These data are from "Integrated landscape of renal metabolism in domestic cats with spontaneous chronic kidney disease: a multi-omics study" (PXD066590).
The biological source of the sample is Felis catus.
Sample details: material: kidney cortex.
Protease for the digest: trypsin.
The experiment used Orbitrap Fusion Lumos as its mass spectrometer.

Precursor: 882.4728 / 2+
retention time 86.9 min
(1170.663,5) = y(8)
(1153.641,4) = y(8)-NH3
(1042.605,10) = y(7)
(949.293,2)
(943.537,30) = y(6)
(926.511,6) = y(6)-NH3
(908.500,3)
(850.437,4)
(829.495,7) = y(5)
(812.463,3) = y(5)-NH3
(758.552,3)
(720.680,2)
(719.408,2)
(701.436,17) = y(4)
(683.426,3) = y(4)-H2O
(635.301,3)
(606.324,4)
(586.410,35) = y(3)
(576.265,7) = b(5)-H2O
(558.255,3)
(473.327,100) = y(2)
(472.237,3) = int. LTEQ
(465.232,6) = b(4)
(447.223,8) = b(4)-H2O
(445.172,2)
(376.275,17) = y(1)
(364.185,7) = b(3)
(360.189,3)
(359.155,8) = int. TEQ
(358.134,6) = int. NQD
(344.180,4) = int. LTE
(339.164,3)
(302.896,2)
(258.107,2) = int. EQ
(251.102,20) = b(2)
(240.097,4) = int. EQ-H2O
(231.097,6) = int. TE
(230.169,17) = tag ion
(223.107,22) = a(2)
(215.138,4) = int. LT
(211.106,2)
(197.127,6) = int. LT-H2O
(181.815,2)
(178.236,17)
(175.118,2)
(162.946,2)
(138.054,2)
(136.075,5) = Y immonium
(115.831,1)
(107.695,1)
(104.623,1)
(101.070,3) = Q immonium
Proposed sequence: SYLTEQVNQDLPK(tmt)
Confidence: almost certain
Also possible: -
Formula: C75[13C]4H127N18[15N]O26
Mass error: +0.4 ppm
Intensity explained: 85%
Backbone bonds with an ion: 11 of 12
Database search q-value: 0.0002
Source protein: phosphoenolpyruvate carboxykinase (GTP) (PCK2, A0ABI7ZXR9)